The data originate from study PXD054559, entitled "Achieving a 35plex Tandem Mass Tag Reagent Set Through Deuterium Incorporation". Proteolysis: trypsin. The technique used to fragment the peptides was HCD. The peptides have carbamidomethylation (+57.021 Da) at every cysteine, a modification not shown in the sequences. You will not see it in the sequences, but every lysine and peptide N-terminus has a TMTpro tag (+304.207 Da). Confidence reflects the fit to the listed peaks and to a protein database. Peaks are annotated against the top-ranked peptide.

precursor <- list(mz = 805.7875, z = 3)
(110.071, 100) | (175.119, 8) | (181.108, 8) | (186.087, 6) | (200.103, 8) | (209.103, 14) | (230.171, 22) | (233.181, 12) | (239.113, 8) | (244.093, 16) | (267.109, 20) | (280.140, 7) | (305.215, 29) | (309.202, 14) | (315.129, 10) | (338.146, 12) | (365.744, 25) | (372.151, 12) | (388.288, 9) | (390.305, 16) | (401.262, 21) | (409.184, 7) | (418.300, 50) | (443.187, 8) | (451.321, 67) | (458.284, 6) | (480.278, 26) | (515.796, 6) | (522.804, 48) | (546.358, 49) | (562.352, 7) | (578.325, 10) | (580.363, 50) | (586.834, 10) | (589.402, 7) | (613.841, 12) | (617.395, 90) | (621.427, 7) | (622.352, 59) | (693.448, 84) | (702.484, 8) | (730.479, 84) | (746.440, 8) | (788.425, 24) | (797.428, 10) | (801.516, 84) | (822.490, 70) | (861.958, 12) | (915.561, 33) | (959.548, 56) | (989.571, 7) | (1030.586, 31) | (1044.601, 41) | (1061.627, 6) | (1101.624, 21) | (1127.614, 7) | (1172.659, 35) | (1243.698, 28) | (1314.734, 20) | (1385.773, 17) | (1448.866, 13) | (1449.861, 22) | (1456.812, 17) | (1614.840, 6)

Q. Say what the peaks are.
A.
451.321 → y1
580.363 → y2
693.448 → y3
822.490 → y4
959.548 → y5
480.278 → y5(2+)
1030.586 → y6
515.796 → y6(2+)
1101.624 → y7
586.834 → y8(2+)
622.352 → y9(2+)
1614.840 → y12
418.300 → b1
546.358 → b2
617.395 → b3
730.479 → b4
801.516 → b5
915.561 → b6
1044.601 → b7
1172.659 → b8
1243.698 → b9
1314.734 → b10
1385.773 → b11
1456.812 → b12
861.958 → b14(2+)
562.352 → y2-H2O
578.325 → y8-NH3(2+)
613.841 → y9-NH3(2+)
788.425 → b13-H2O(2+)
390.305 → a1
589.402 → a3
702.484 → a4
181.108 → int(AH-CO)
186.087 → int(AN)
200.103 → int(QA)
209.103 → int(AH)
239.113 → int(HE-CO)
244.093 → int(NE)
267.109 → int(HE)
280.140 → int(AAH)
315.129 → int(ANE)
338.146 → int(AHE)
372.151 → int(NEQ)
409.184 → int(AAHE)
443.187 → int(ANEQ)
110.071 → immonium H
305.215 → tag ion

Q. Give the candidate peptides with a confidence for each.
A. LQALANEQAAAAHELEK (secure, 99%)

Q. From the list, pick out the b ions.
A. b1, b2, b3, b4, b5, b6, b7, b8, b9, b10, b11, b12 and b14.

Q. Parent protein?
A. Kinectin (KTN1, Q86UP2), residues 654 to 670.

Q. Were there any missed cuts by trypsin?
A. None.